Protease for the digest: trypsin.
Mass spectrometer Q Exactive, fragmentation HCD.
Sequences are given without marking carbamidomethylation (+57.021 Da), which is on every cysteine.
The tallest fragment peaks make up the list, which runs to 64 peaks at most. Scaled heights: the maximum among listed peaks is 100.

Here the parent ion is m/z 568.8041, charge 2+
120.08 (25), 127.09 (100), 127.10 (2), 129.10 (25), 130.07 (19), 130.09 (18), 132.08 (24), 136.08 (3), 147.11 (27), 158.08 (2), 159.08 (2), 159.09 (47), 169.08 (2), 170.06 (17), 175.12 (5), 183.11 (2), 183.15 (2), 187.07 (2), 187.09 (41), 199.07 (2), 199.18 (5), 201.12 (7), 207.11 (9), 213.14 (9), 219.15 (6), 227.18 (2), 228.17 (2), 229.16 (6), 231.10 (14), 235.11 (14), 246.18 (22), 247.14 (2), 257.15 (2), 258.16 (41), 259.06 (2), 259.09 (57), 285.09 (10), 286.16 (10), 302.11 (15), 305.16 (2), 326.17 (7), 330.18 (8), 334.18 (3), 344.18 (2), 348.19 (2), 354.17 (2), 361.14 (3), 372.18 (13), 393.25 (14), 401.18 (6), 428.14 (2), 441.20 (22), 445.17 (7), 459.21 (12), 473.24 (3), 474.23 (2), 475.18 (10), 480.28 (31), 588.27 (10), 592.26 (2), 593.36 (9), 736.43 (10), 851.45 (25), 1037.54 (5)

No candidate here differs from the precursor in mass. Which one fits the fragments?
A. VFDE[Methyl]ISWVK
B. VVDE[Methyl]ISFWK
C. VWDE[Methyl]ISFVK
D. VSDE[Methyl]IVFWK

Option: C; peptide: VWDE[Methyl]ISFVK. Compare the matched b and y ions: 4 for A, 2 for B, 10 for C and 2 for D.

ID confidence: 90%
Fragment matches: {"F immonium": 120.08, "y1-H2O": 129.10, "y1-NH3": 130.09, "y1": 147.11, "W immonium": 159.09, "y2-H2O": 228.17, "y2-NH3": 229.16, "y2": 246.18, "a2": 258.16, "b2": 286.16, "internal E[Methyl]IS-H2O": 326.17, "internal ISF-H2O": 330.18, "internal SFV": 334.18, "internal E[Methyl]IS": 344.18, "internal ISF": 348.19, "internal DE[Methyl]I-H2O": 354.17, "internal DE[Methyl]I": 372.18, "y3": 393.25, "b3": 401.18, "internal WDE[Methyl]": 445.17, "internal DE[Methyl]IS": 459.21, "y4": 480.28, "y5": 593.36, "y6": 736.43, "y7": 851.45, "y8": 1037.54}